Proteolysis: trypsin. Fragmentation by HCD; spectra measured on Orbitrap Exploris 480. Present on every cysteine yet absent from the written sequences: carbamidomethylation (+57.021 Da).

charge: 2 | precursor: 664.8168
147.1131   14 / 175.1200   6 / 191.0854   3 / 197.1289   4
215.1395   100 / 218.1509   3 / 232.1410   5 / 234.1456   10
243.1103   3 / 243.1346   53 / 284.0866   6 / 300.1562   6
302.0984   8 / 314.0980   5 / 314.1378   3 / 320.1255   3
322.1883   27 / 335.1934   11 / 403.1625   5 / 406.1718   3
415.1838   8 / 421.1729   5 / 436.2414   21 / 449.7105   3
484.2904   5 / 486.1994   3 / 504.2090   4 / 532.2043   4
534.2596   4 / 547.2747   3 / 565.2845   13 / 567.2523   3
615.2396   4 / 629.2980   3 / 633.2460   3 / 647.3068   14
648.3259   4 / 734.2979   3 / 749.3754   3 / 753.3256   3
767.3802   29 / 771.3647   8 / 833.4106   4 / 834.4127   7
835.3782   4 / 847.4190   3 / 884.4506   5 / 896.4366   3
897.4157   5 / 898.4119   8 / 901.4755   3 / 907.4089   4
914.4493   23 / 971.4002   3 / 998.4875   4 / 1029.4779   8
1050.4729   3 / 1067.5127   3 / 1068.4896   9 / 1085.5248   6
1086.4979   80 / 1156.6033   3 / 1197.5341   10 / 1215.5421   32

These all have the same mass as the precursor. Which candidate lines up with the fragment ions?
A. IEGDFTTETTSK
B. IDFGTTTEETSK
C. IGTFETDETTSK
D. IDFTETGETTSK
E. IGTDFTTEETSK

Answer: A, IEGDFTTETTSK. Matching the b and y ions to the spectrum gives 13 for A, 6 for B, 6 for C, 6 for D and 5 for E.

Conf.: near certain, 99%
Ion assignments:
* 147.1131 = y1
* 234.1456 = y2
* 335.1934 = y3
* 436.2414 = y4
* 565.2845 = y5
* 767.3802 = y7
* 914.4493 = y8
* 1029.4779 = y9
* 1086.4979 = y10
* 1215.5421 = y11
* 243.1346 = b2
* 300.1562 = b3
* 415.1838 = b4
* 547.2747 = y5-H2O
* 648.3259 = y6-H2O
* 749.3754 = y7-H2O
* 896.4366 = y8-H2O
* 897.4157 = y8-NH3
* 1068.4896 = y10-H2O
* 1197.5341 = y11-H2O
* 215.1395 = a2
* 284.0866 = int. EGD-H2O
* 302.0984 = int. EGD
* 320.1255 = int. GDF
* 421.1729 = int. GDFT